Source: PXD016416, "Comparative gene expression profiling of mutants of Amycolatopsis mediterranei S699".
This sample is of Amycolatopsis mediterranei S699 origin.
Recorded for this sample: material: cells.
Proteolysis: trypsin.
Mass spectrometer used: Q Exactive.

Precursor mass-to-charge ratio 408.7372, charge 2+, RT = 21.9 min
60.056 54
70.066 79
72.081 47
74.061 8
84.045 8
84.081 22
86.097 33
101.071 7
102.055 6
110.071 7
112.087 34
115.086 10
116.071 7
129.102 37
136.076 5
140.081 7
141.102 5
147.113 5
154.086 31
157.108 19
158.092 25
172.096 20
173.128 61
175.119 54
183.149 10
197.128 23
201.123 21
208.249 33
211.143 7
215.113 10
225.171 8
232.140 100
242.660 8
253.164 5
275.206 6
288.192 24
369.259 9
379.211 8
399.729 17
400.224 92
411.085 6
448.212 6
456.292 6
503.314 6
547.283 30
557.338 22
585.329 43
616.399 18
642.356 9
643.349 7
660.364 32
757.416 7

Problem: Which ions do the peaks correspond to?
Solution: 175.119 y1 +R, 232.140 y2 +G, 448.212 y4 +SE, 547.283 y5 +V, 660.364 y6 +L, 369.259 b3 +RLV, 456.292 b4 +S, 585.329 b5 +E, 642.356 b6 +G, 157.108 y1-H2O, 158.092 y1-NH3, 215.113 y2-NH3, 253.164 b2-NH3, 557.338 a5, 399.729 precursor-H2O^2, 400.224 precursor-NH3^2, 72.081 imm V, 84.045 imm E-H2O, 86.097 imm L/I, 102.055 imm E, 112.087 imm R-NH3

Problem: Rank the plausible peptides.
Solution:
* RLVSEGR | 0.99

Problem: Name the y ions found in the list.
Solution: y1, y2, y4, y5 and y6.

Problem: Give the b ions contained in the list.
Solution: b3, b4, b5 and b6.

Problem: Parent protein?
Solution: Aminopeptidase N (RAM_34975, A0A9R0P384), residues 833 to 839.